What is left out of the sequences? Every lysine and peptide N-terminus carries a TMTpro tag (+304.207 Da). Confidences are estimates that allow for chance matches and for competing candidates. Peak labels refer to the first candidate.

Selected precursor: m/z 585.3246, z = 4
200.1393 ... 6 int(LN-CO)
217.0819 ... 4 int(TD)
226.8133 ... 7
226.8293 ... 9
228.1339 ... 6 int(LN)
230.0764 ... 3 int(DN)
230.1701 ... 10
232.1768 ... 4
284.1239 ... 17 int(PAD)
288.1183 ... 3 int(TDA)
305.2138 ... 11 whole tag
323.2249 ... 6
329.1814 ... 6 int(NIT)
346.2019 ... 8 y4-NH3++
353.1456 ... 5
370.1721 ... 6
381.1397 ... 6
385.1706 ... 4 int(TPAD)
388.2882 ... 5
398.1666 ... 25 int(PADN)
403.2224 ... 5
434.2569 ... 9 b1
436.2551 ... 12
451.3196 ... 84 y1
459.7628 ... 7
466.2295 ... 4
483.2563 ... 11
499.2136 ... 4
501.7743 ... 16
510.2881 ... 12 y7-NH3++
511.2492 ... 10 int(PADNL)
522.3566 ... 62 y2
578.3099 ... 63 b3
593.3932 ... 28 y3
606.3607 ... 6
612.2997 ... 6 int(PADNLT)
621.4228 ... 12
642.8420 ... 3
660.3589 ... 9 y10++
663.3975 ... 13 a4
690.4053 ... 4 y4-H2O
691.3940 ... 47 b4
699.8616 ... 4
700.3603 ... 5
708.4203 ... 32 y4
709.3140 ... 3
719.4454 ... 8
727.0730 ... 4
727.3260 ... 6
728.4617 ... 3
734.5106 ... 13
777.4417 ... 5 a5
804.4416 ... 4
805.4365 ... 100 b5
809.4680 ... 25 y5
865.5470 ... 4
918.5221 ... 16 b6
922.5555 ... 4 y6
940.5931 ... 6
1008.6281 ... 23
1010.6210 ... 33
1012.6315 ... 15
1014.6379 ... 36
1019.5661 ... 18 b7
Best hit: ESGLNITPADNLTDAAK
Conf.: very strong, 99%
Mass error: +0.9 ppm; From protein: Succinate--CoA ligase [ADP-forming] subunit beta (sucC, Q6MGW1); Order taken from the database: S2-G3, P8-N11

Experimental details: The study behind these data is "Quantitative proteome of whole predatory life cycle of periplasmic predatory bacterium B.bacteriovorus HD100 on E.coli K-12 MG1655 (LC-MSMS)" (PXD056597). Sample: Bdellovibrio bacteriovorus HD100. Recorded for this sample: strain: HD100 and K-12 MG1655; material: cell pellet; genotype: wild type; medium: Ca/HEPES buffer. Proteolysis was carried out with trypsin. Instrument for these spectra: Orbitrap Fusion Lumos.